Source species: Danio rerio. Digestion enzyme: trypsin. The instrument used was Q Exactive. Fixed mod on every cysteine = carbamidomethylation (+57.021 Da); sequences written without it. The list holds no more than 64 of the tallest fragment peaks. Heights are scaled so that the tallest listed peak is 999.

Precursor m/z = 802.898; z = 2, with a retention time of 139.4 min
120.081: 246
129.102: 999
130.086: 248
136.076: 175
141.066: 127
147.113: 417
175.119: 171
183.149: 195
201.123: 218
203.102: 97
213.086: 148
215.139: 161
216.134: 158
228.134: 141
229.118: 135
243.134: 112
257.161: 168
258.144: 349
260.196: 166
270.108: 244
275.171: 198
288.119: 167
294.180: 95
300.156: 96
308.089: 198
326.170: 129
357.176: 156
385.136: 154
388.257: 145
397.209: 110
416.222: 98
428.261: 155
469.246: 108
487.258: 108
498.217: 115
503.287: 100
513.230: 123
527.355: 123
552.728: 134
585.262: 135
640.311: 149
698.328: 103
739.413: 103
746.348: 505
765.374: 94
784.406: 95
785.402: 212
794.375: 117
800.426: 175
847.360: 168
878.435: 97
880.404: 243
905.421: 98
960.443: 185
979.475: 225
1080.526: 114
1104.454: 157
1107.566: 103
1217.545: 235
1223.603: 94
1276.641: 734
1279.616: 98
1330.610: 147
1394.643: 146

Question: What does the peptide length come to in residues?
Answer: Length: 14 residues.

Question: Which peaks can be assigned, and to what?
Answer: y1-H2O at 129.102, y13 2+ at 746.348, y1 at 147.113, y2-NH3 at 258.144, y1-NH3 at 130.086, imm(F) at 120.081, PDG internal at 270.108, y7 at 880.404, b11 at 1217.545, y8 at 979.475, y2 at 275.171, a2 at 183.149, y2-H2O at 257.161, DIQ internal at 357.176, PDGD internal at 385.136, y11 2+ at 640.311, b12 at 1330.610, y12 at 1394.643, y3 at 388.257, b3 at 326.170, PDGDK internal at 513.230, precursor-NH3 2+ at 794.375, b5 at 498.217, y9 at 1107.566, y4 at 503.287, y11 at 1279.616, y6 at 765.374

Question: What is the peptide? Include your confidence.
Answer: IPDGDKVDFDDIQK
Posterior probability: 99%

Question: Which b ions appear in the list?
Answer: b3, b5, b11 and b12.

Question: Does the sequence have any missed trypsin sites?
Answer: 1, C-terminal to K6.